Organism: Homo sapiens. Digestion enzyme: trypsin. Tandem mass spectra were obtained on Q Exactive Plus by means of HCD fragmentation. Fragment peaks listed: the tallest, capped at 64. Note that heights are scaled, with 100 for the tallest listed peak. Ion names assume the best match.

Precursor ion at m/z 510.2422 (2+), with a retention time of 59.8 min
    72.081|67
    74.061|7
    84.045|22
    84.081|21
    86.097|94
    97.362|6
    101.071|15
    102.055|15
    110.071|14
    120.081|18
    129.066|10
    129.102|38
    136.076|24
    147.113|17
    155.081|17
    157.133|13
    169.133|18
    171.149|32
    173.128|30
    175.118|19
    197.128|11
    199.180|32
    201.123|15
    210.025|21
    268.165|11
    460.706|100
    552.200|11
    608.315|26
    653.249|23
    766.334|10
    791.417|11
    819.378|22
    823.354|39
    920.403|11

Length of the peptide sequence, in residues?
9 residues in total.

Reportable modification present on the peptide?
Yes, the peptide has carbamidomethylation on C6 and carbamidomethylation on C7.

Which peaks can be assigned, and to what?
mz,ion
72.081,imm V
74.061,imm T
86.097,imm L/I
155.081,internal PG
169.133,a(2)+
175.118,y(1)+
197.128,b(2)+
268.165,internal PGL
460.706,y(8)++
552.200,y(4)+
653.249,y(5)+
766.334,y(6)+
823.354,y(7)+
920.403,y(8)+

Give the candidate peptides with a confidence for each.
VPGLTC(+57.02)C(+57.02)GR
Confidence in the match: 99%
Alternatives: none close